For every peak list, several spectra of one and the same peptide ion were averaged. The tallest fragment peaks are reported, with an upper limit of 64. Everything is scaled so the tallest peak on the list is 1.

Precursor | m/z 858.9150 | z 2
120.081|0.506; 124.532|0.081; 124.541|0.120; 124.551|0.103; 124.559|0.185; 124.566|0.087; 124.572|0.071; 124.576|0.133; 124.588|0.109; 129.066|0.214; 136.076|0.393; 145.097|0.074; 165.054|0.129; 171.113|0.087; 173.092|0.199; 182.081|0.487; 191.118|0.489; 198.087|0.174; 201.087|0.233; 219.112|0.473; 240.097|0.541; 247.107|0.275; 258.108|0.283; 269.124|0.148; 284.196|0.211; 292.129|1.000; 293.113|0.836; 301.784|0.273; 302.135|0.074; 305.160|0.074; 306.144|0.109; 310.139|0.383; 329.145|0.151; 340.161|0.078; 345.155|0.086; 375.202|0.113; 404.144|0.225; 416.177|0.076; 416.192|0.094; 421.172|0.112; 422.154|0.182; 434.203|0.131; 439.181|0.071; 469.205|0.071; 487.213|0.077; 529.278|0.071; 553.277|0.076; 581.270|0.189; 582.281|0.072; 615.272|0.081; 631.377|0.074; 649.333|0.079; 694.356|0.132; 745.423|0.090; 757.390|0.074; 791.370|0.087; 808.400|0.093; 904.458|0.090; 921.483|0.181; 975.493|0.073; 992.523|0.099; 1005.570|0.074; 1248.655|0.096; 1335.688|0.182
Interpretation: AFSQFLNLANTAEQY
Match probability: 0.99
Modifications: none
Calculated mass: 1715.8155 Da
Protein's organism: Escherichia coli
Order not shown by the fragments: A1-F2, N10-A12
Fragment annotation:
120.081  immonium F
136.076  immonium Y
145.097  internal TA-CO
173.092  internal TA
182.081  y1
191.118  a2
201.087  internal AE
219.112  b2
240.097  internal EQ-H2O
258.108  internal EQ
292.129  y2-H2O
293.113  y2-NH3
302.135  internal TAE
306.144  b3
310.139  y2
329.145  internal AEQ
375.202  internal FLN
416.177  internal NTAE
416.192  b4-H2O
421.172  y3-H2O
422.154  y3-NH3
434.203  b4
439.181  y3
553.277  a5
581.270  b5
582.281  b5 13C
694.356  b6
791.370  b7-NH3
808.400  b7
904.458  b8-NH3
921.483  b8
975.493  b9-NH3
992.523  b9

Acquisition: The sample derives from Escherichia coli. Which fragmentation method? HCD.